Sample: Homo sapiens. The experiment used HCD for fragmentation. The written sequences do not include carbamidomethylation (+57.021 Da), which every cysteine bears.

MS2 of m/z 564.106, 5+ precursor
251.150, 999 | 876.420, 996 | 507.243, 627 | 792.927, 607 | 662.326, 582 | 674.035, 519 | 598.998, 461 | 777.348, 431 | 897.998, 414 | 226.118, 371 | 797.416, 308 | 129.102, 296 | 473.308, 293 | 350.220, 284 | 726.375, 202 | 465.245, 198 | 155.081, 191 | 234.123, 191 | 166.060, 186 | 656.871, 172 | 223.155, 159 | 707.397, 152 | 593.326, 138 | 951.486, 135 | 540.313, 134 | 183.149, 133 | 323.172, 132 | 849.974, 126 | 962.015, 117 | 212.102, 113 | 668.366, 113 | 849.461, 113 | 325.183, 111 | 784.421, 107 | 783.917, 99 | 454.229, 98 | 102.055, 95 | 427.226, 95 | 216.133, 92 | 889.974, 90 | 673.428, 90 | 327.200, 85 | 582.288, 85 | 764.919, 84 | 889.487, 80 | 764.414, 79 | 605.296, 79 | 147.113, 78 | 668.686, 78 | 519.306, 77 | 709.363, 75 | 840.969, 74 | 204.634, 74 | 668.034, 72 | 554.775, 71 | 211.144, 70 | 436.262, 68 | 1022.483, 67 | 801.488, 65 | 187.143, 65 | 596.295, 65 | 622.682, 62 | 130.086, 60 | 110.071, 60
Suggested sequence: SKPNIEGAPGAPIGNTFQHVQSLPTKK
Conf.: 99%
Modified residues: none
Matched intensity: 50%
Bonds covered: 18 of 26
Protein: Protein transport protein Sec31A (SEC31A, O94979)
Residues: 1080-1106
Taxon: Homo sapiens
Observed mass: 2815.494 Da
Order not shown by the fragments: S1-K2, P3-N4, E6-G7, F17-Q18, H19-V20, S22-L23, P24-K26
Fragment assignments:
mz,ion
147.113,y1+
473.308,y4+
673.428,y6+
801.488,y7+
519.306,y9++
656.871,y11++
707.397,y12++
764.414,y13++
792.927,y14++
849.461,y15++
897.998,y16++
598.998,y16+++
622.682,y17+++
962.015,y18++
674.035,y19+++
216.133,b2+
427.226,b4+
540.313,b5+
726.375,b7+
797.416,b8+
951.486,b10+
129.102,y1-H2O+
130.086,y1-NH3+
783.917,y14-H2O++
784.421,y14-NH3++
840.969,y15-NH3++
889.487,y16-NH3++
709.363,b7-NH3+
226.118,internal-GAP
323.172,internal-PGAP
325.183,internal-PNI
327.200,internal-PTK
454.229,internal-PNIE
582.288,internal-PNIEGA
102.055,immonium E
110.071,immonium H
764.919,y13++ isotope